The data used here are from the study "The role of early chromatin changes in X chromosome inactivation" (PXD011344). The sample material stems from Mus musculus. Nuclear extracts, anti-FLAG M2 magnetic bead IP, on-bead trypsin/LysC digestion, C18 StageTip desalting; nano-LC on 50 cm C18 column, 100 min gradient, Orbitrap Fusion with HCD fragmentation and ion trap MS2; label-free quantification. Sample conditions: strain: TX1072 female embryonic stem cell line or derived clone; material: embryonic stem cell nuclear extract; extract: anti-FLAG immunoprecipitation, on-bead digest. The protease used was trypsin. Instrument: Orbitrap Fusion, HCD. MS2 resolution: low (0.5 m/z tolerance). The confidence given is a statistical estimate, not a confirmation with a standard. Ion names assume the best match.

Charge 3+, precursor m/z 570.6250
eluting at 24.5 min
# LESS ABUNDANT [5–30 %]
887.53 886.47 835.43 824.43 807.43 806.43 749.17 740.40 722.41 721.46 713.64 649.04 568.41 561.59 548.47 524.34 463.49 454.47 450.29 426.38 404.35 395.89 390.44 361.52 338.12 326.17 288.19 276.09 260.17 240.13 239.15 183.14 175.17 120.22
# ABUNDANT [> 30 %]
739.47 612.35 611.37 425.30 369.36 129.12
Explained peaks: Imm-F (120.22), b2++ (129.12), y1 (175.17), b2-H2O (239.15), b2-NH3 (240.13), a3 (326.17), y2 (338.12), y3 (425.30), b4-NH3 (450.29), y4 (524.34), y5 (611.37), y5 M+1 (612.35), y6-H2O (721.46), y6-NH3 (722.41), y6 (739.47), y6 M+1 (740.40), b7-H2O (806.43), b7 (824.43), y7 (886.47), y7 M+1 (887.53)
Best hit: QKPIDQNFQSVSYR
Confidence: 99%
Lower-ranked matches: none found
Mods: none | Chemical formula: C75H116N22O24 | Theoretical neutral mass: 1708.8533 Da | Precursor error: -0.1 ppm | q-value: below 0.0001 | Neutral mass: 1708.853 Da | Order not fixed by the main ion series: Q1-K2, P3-N7